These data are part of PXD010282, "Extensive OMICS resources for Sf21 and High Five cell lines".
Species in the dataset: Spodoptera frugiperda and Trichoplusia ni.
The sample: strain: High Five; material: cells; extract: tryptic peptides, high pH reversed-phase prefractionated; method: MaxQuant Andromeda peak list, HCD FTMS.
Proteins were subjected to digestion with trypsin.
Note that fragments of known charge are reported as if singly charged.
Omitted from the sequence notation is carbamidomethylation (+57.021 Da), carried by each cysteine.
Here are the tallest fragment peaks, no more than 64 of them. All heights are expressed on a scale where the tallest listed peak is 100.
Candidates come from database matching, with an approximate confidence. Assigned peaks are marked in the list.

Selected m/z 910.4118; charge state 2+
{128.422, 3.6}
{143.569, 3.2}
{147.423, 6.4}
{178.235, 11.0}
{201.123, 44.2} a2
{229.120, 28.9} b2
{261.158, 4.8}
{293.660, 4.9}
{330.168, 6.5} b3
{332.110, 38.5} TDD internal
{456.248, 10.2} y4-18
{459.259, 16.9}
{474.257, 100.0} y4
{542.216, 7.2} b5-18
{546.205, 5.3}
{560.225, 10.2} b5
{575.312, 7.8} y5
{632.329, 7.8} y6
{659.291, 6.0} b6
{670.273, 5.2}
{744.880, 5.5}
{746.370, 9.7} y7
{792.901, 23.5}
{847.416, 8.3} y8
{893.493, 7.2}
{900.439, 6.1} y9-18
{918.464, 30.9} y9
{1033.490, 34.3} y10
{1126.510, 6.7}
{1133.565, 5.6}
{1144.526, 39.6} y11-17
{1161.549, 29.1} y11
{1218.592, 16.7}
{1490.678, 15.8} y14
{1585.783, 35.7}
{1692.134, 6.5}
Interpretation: DLTDDVQDATNGTPTEK
Confidence in the match: 99%
Close rivals: none close
Modifications: none | Formula: C73H118N20O34 | Explained intensity: 72% | Cleavages seen: 11 of 16